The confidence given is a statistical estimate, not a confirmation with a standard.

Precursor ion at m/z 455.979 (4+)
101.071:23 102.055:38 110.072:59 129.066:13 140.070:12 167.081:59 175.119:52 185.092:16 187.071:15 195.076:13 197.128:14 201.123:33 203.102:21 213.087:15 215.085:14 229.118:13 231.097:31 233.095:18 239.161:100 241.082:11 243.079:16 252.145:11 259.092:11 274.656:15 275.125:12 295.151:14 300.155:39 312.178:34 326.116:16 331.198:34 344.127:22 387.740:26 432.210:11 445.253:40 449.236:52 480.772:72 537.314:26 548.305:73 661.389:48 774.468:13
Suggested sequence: EMTEEQLADIIVHHR
ID confidence: 99%
Mods: none
Share of listed intensity explained: 77%
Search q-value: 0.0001
From protein: Sodium/potassium-transporting ATPase subunit alpha (bma-eat-6, A0A0K0J331)
Precursor neutral mass: 1819.887 Da
Order not fixed by the main ion series: E1-Q6
Matched peaks: 175.119 (y1 +R), 312.178 (y2 +H), 449.236 (y3 +H), 548.305 (y4 +V), 274.656 (y4++), 661.389 (y5 +I), 331.198 (y5++), 774.468 (y6 +I), 387.740 (y6++), 445.253 (y7++ +D), 480.772 (y8++ +A), 537.314 (y9++ +L), 295.151 (y2-NH3), 432.210 (y3-NH3), 243.079 (b2-H2O), 344.127 (b3-H2O), 102.055 (a1), 233.095 (a2), 187.071 (AD internal), 201.123 (DI-CO internal), 203.102 (TE-CO internal), 213.087 (TE-H2O internal), 229.118 (DI internal), 231.097 (TE internal), 241.082 (EE-H2O internal), 259.092 (EE internal), 275.125 (HH internal), 300.155 (LAD internal), 101.071 (imm Q), 110.072 (imm H)

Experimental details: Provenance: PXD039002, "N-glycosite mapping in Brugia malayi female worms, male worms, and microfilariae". This one is from Brugia malayi. The sample: material: whole worms; time: adult male; treatment: PNGase F deglycosylation in 18O water; extract: total tryptic peptides (no enrichment). The proteins underwent trypsin digestion. Recorded on Q Exactive.